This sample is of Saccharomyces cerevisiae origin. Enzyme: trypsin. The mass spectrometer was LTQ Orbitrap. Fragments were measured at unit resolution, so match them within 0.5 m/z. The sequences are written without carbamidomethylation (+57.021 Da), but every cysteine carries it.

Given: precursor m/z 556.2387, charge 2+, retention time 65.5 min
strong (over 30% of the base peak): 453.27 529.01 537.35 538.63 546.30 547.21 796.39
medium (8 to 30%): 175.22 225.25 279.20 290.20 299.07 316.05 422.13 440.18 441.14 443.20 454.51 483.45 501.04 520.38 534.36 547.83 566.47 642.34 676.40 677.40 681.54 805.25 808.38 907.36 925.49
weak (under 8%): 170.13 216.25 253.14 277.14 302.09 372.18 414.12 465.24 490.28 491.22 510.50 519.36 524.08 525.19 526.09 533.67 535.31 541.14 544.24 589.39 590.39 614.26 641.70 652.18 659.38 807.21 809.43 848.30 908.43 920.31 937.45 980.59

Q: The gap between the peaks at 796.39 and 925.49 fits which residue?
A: A difference of 129.10 is observed; it matches glutamate (E), residue mass 129.04.

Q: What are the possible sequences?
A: WEDDLYDR (confidence 99%)

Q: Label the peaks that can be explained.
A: y6 at 796.39, y3 at 453.27, prec-H2O^2+ at 547.21, b4 at 546.30, y2 at 290.20, y4 at 566.47, y7-H2O at 907.36, y5 at 681.54, y7 at 925.49, y1 at 175.22, b5 at 659.38, b7 at 937.45